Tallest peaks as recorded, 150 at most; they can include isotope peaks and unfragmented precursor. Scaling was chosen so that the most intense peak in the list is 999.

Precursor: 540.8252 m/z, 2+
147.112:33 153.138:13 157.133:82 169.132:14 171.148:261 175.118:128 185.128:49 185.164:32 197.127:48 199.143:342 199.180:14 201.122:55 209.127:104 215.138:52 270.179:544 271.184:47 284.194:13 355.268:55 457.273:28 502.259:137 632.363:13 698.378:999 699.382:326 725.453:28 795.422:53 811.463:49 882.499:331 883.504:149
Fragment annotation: 175.12 (y1), 502.26 (y4), 698.38 (y6), 811.46 (y7), 882.50 (y8), 199.14 (b2), 270.18 (b3), 171.15 (a2), 157.13 (internal AL-CO), 169.13 (internal PV-CO), 185.13 (internal AL), 197.13 (internal PV), 284.19 (internal VAL), 271.18 (b3 isotope), 699.38 (y6 isotope), 883.50 (y8 isotope)
Top candidate: VVALPVPTER, probability 99%
Modified residues: none
Calculated mass: 1079.6339 Da
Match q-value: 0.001
Observed mass: 1079.636 Da
Stretches of unproven order: P5-V6, P7-E9

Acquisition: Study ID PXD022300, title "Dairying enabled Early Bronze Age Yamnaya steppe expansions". The proteins underwent trypsin digestion. The instrument used was Q Exactive HF.